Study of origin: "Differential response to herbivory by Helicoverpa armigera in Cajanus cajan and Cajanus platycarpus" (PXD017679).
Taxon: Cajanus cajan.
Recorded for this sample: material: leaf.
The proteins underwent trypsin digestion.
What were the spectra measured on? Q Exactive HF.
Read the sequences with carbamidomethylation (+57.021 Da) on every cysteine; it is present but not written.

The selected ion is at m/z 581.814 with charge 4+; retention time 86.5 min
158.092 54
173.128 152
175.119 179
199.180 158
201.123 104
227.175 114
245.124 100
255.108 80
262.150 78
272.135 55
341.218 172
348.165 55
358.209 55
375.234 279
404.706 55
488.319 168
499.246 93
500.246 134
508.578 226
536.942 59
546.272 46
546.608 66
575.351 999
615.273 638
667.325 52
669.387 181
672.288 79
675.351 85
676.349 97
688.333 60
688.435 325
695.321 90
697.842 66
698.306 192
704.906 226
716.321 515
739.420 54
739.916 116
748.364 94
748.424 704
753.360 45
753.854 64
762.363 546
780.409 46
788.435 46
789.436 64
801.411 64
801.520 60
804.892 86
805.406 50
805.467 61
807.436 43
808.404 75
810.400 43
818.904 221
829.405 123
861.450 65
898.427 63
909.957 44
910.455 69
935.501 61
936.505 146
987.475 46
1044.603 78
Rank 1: DRVEDTLSAHRNELISLLSR
Conf.: confident
Matched intensity: 80%
Bonds covered: 16 of 19
Source protein: Sucrose synthase (KK1_027196, A0A151S836)
Protein positions: 15-34
Neutral mass: 2323.227 Da
Order taken from the database: D1-R2, V3-E4, H10-R11
Peak labels: 575.351 = y_5, 748.424 = y_13++, 615.273 = b_5, 762.363 = b_13++, 716.321 = b_6, 688.435 = y_6, 375.234 = y_3, 508.578 = b_13+++, 704.906 = y_12++, 818.904 = b_14++, 698.306 = b_6-H2O, 669.387 = y_11++, 175.119 = y_1, 488.319 = y_4, 199.180 = internal-LI-CO, 173.128 = internal-LS-CO, 500.246 = b_4, 829.405 = b_7, 227.175 = internal-LI, 201.123 = internal-LS, 245.124 = y_2-NH3, 255.108 = b_2-NH3, 1044.603 = y_9, 262.150 = y_2, 910.455 = b_16-NH3++, 546.608 = b_14+++ isotope, 697.842 = b_12++, 801.411 = a_7, 753.854 = b_13-NH3++, 898.427 = b_8-H2O, 801.520 = y_7, 272.135 = b_2, 358.209 = y_3-NH3, 158.092 = y_1-NH3, 739.420 = y_13-H2O++, 987.475 = b_9, 546.272 = b_14+++, 753.360 = b_13-H2O++, 909.957 = b_16-H2O++